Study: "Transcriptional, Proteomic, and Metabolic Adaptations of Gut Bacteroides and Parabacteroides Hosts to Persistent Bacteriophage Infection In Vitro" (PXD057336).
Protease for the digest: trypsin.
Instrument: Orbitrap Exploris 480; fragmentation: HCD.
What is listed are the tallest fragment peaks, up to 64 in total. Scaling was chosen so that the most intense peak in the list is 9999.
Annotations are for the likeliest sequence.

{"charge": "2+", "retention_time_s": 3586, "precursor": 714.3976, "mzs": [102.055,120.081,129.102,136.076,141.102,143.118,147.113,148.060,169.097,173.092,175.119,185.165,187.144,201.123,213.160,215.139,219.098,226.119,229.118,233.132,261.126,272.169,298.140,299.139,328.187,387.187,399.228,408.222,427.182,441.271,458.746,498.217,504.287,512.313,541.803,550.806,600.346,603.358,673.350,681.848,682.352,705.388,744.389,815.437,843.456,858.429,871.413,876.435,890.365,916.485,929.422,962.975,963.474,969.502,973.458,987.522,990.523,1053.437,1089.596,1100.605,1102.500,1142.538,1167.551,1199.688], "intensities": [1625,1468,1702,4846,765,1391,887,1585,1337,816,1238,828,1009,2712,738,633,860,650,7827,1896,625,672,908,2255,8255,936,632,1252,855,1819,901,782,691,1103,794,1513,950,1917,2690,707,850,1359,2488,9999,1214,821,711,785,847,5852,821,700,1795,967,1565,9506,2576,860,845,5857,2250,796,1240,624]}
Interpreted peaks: 173.092 (int AT), 175.119 (y1+), 185.165 (int LV-CO), 201.123 (a2+), 213.160 (int LV), 229.118 (b2+), 328.187 (b3+), 408.222 (y8++), 441.271 (b4+), 458.746 (y9++), 504.287 (y5+), 512.313 (b5+), 541.803 (y11-H2O++), 550.806 (y11++), 600.346 (y12++), 603.358 (y6+), 705.388 (precursor-H2O++), 815.437 (y8+), 916.485 (y9+), 969.502 (y10-H2O+), 987.522 (y10+), 1100.605 (y11+)
Matches:
* DLVIATPDVGGSKR	confident, 99%
PTMs: none | Calculated mass: 1426.7780 Da | Mass error: +1.9 ppm | Explained intensity: 56% | Bonds covered: 8 of 13 | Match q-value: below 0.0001 | Order not fixed by the main ion series: D1-L2, P7-D8, G10-K13
Further peaks fit a co-eluting peptide: VSGM[+15.9949]AAEGGNYVFVAPDKEGK/3 at m/z 714.68, with 147.113 (y1+), 673.350 (y6+), 744.389 (y7+), 843.456 (y8+), 890.365 (b10+), 990.523 (y9+), 1053.437 (b11+), 1089.596 (y10+)